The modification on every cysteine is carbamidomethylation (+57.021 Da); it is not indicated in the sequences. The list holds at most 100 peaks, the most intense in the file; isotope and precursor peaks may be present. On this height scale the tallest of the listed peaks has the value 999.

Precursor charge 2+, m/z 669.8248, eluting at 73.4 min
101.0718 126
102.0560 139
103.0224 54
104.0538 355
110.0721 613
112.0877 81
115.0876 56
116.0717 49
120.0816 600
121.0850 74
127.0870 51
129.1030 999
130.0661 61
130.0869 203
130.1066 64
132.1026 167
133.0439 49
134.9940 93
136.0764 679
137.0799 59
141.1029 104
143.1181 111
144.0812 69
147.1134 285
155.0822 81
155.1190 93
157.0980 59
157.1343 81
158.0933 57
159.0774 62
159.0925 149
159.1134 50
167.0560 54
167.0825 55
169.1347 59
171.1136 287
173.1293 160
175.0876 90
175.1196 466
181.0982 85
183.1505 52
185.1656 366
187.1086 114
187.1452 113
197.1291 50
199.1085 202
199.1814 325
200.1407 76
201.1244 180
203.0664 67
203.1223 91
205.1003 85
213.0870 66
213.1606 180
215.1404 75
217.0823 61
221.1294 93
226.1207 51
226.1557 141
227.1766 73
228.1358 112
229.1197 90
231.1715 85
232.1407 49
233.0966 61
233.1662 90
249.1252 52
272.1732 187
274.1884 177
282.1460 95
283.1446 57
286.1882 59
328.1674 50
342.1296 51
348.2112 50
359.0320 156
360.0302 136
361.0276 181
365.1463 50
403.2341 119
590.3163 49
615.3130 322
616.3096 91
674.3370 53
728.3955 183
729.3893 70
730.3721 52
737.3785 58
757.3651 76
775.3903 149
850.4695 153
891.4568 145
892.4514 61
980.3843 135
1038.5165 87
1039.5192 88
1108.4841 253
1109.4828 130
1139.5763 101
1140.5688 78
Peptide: KPPGMYTMSDVL [high, 90%]
Molecular formula: C59H95N13O18S2
Calculated mass: 1337.6359 Da
Precursor mass error: -0.7 ppm
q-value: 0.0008
From protein: 4-hydroxy-tetrahydrodipicolinate reductase (dapB, A0A2C9CHD9)
Measured neutral mass: 1337.635 Da
Residues the ladder does not order: K1-P2, P3-Y6, M8-D10
Annotated peaks:
m/z 132.1026: y1+
m/z 231.1715: y2+
m/z 226.1557: b2+
m/z 674.3370: b6+
m/z 775.3903: b7+
m/z 1108.4841: b10+
m/z 213.1606: y2-H2O+
m/z 104.0538: immonium M
m/z 136.0764: immonium Y
m/z 137.0799: immonium Y iso1
m/z 1109.4828: b10+ iso1
Probably mixed in: TPTFYIPDEVR, 2+, precursor 669.34. Ions: y1+ 175.1196, b2+ 199.1085, y2+ 274.1884, y3+ 403.2341, y5+ 615.3130, y6+ 728.3955, y7+ 891.4568, y9+ 1139.5763

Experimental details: The study covers Candidatus Kuenenia stuttgartensis and Candidatus Brocadia sapporoensis. Experimental condition: material: enrichment culture biomass. Proteolysis was carried out with trypsin. Recorded with HCD fragmentation (instrument: Q Exactive).